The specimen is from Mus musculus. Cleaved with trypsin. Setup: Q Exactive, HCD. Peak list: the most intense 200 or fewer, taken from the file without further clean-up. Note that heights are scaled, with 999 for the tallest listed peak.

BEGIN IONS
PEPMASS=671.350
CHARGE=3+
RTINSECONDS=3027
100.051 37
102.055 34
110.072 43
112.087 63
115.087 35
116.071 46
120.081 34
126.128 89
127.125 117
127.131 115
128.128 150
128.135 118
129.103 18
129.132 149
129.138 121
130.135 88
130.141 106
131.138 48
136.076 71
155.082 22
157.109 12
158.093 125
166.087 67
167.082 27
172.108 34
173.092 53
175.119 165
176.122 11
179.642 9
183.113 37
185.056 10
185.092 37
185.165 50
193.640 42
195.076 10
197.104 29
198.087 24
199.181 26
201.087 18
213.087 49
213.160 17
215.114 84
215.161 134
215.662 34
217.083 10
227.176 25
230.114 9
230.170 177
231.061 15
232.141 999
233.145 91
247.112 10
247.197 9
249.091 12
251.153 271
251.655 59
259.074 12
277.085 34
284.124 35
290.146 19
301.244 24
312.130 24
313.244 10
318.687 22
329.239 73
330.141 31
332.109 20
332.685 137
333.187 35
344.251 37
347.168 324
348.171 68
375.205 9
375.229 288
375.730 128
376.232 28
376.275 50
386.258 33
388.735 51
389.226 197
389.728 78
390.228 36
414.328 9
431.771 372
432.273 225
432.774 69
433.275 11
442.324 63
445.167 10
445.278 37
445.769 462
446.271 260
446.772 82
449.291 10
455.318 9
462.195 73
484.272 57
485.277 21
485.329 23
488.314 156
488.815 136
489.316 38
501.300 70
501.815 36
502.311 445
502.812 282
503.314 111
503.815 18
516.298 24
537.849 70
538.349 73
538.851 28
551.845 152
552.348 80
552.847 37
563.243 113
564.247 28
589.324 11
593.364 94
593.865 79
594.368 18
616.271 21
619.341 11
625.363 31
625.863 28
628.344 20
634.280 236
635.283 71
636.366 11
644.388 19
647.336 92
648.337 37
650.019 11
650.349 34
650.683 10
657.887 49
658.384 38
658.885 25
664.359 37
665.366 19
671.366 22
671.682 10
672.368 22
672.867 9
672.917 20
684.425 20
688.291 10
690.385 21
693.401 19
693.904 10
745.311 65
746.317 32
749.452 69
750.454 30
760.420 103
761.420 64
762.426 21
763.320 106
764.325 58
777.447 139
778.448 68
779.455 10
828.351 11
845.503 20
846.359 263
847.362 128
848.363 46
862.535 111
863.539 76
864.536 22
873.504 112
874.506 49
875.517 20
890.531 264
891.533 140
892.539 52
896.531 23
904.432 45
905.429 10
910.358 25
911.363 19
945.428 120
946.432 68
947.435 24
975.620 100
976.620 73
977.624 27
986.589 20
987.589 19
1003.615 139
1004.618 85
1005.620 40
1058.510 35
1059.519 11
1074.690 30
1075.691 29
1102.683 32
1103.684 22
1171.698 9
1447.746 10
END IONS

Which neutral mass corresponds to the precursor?
The m/z less the proton mass (1.00728), all multiplied by 3, is 2011.028 Da.

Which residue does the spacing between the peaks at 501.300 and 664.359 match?
The spacing of 163.059 matches tyrosine (Y), whose residue mass is 163.063.

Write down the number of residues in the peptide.
It has 15 residues.

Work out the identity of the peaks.
175.119	y1+
232.141	y2+
347.168	y3+
462.195	y4+
563.243	y5+
634.280	y6+
763.320	y7+
910.358	y8+
193.640	b1++
501.300	b2+
251.153	b2++
664.359	b3+
332.685	b3++
777.447	b4+
389.226	b4++
890.531	b5+
445.769	b5++
1003.615	b6+
502.311	b6++
1102.683	b7+
551.845	b7++
625.363	b8++
157.109	y1-H2O+
158.093	y1-NH3+
215.114	y2-NH3+
330.141	y3-NH3+
445.167	y4-NH3+
616.271	y6-H2O+
745.311	y7-H2O+
846.359	y8-CH4SO+
945.428	y9-CH4SO+
1058.510	y10-CH4SO+
1447.746	y13-CH4SO+
484.272	b2-NH3+
647.336	b3-NH3+
760.420	b4-NH3+
873.504	b5-NH3+
986.589	b6-NH3+
636.366	a3+
749.452	a4+
862.535	a5+
975.620	a6+
1074.690	a7+
650.019	prec-CH4SO+++
155.082	internal AT-H2O
173.092	internal AT
185.165	internal LV-CO
199.181	internal LL-CO
201.087	internal EA
213.160	internal LV
217.083	internal TD
227.176	internal LL
231.061	internal DD
247.112	internal VM[+15.9949]
249.091	internal M[+15.9949]E-CO
259.074	internal M[+15.9949]E-H2O
277.085	internal M[+15.9949]E
332.109	internal TDD
102.055	immonium E
112.087	immonium R-NH3
136.076	immonium Y
230.170	tag ion
126.128	reporter ion
127.125	reporter ion
127.131	reporter ion
128.128	reporter ion
128.135	reporter ion
129.132	reporter ion
129.138	reporter ion
130.135	reporter ion
130.141	reporter ion
131.138	reporter ion
176.122	y1+ 13C
233.145	y2+ 13C
251.655	b2++ 13C
333.187	b3++ 13C
348.171	y3+ 13C
389.728	b4++ 13C
390.228	b4++ 13C2
446.271	b5++ 13C
446.772	b5++ 13C2
485.277	b2-NH3+ 13C
502.812	b6++ 13C
503.314	b6++ 13C2
503.815	b6++ 13C3
552.348	b7++ 13C
552.847	b7++ 13C2
564.247	y5+ 13C
625.863	b8++ 13C
635.283	y6+ 13C
648.337	b3-NH3+ 13C
665.366	b3+ 13C
746.317	y7-H2O+ 13C
750.454	a4+ 13C
761.420	b4-NH3+ 13C
762.426	b4-NH3+ 13C2
764.325	y7+ 13C
778.448	b4+ 13C
779.455	b4+ 13C2
847.362	y8-CH4SO+ 13C
848.363	y8-CH4SO+ 13C2
863.539	a5+ 13C
864.536	a5+ 13C2
874.506	b5-NH3+ 13C
875.517	b5-NH3+ 13C2
891.533	b5+ 13C
892.539	b5+ 13C2
911.363	y8+ 13C
946.432	y9-CH4SO+ 13C
947.435	y9-CH4SO+ 13C2
976.620	a6+ 13C
977.624	a6+ 13C2
987.589	b6-NH3+ 13C
1004.618	b6+ 13C
1005.620	b6+ 13C2
1059.519	y10-CH4SO+ 13C
1075.691	a7+ 13C
1103.684	b7+ 13C

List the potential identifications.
{"[+229.1629]-RDYLLLVM[+15.9949]EATDDGR": 0.99}